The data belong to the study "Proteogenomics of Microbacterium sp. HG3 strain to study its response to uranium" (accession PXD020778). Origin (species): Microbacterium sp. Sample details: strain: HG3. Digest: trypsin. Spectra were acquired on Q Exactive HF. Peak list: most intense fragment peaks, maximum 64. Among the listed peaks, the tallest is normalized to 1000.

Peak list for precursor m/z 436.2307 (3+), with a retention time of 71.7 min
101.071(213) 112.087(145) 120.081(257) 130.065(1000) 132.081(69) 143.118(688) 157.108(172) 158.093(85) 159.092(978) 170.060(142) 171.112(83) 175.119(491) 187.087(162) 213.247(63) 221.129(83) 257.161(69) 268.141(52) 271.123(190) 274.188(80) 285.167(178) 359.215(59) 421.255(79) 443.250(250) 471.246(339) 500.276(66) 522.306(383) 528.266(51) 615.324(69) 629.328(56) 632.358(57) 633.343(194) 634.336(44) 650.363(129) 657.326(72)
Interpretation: RQWWQTFVR
Confidence: 99%
Other possibilities: none found
Modified residues: none; Calculated monoisotopic mass: 1305.6731 Da; Share of listed intensity explained: 61%; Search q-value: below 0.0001; Precursor neutral mass: 1305.670 Da; Residues the ladder does not order: R1-Q2
Identified fragments: [(101.071, "Q immonium"), (112.087, "R-NH3 immonium"), (120.081, "F immonium"), (157.108, "y1-H2O"), (158.093, "y1-NH3"), (159.092, "W immonium"), (175.119, "y1"), (257.161, "y2-NH3"), (268.141, "b2-NH3"), (274.188, "y2"), (285.167, "b2"), (421.255, "y3"), (443.250, "a3"), (471.246, "b3"), (522.306, "y4"), (629.328, "a4"), (632.358, "y5-H2O"), (633.343, "y5-NH3"), (650.363, "y5"), (657.326, "b4")]